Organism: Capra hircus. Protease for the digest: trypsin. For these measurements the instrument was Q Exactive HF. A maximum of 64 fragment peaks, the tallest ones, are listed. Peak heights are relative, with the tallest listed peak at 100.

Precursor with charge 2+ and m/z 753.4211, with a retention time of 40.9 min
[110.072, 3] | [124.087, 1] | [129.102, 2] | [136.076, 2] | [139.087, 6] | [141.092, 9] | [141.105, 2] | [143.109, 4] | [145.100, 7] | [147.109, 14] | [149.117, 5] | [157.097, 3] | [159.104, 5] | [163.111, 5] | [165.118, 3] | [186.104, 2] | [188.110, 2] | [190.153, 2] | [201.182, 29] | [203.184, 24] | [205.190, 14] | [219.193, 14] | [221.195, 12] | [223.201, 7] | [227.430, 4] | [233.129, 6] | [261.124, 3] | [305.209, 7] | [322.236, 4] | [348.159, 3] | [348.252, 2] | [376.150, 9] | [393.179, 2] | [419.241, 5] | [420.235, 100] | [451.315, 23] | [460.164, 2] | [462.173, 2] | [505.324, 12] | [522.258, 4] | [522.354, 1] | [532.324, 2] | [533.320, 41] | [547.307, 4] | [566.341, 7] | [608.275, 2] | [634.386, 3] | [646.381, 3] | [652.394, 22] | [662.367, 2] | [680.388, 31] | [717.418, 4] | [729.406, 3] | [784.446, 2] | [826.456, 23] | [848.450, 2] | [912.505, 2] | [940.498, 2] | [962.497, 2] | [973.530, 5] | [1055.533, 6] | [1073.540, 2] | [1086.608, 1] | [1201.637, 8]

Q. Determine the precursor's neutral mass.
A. A neutral mass of 1504.828 Da follows from (m/z − 1.00728) × 2.

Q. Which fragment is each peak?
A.
y1+ 451.315
y2+ 566.341
y3+ 729.406
y4+ 826.456
y5+ 973.530
y6+ 1086.608
b1+ 420.235
b2+ 533.320
b3+ 680.388
b5+ 940.498
b6+ 1055.533
a2+ 505.324
a3+ 652.394
a5+ 912.505
int PY-CO 233.129
int PY 261.124
int PYD 376.150
Imm-Y 136.076
tag ion 305.209

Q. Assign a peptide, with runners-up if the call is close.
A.
  [+304.2054]-DLFPYDK[+304.2054]	99%